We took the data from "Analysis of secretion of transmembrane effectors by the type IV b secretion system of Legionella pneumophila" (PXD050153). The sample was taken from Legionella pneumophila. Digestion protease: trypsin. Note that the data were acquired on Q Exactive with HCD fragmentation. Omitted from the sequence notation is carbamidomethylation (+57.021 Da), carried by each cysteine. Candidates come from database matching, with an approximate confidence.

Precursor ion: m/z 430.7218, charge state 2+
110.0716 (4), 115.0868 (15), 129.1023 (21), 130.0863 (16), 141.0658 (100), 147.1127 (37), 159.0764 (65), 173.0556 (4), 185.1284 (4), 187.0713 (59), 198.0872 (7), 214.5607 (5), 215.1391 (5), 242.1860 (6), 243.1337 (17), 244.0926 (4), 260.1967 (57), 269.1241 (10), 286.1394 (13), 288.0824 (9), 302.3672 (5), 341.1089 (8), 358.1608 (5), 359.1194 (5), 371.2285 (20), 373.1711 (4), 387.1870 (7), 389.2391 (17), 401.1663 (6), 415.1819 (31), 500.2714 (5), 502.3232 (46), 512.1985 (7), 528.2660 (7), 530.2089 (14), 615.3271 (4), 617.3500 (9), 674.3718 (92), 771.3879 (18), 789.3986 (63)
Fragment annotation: 147.1127 -> y1 | 260.1967 -> y2 | 389.2391 -> y3 | 502.3232 -> y4 | 617.3500 -> y5 | 674.3718 -> y6 | 789.3986 -> y7 | 187.0713 -> b2 | 244.0926 -> b3 | 359.1194 -> b4 | 129.1023 -> y1-H2O | 130.0863 -> y1-NH3 | 242.1860 -> y2-H2O | 371.2285 -> y3-H2O | 771.3879 -> y7-H2O | 341.1089 -> b4-H2O | 159.0764 -> a2 | 173.0556 -> int DG | 215.1391 -> int IE-CO | 243.1337 -> int IE | 286.1394 -> int GDI | 288.0824 -> int DGD | 358.1608 -> int DIE | 401.1663 -> int DGDI | 415.1819 -> int GDIE
ID: ADGDIEIK
Match confidence: very high
Precursor error: +0.4 ppm
Explained intensity: 76%
Cleavages seen: 7 of 7
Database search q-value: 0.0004
Stretches of unproven order: none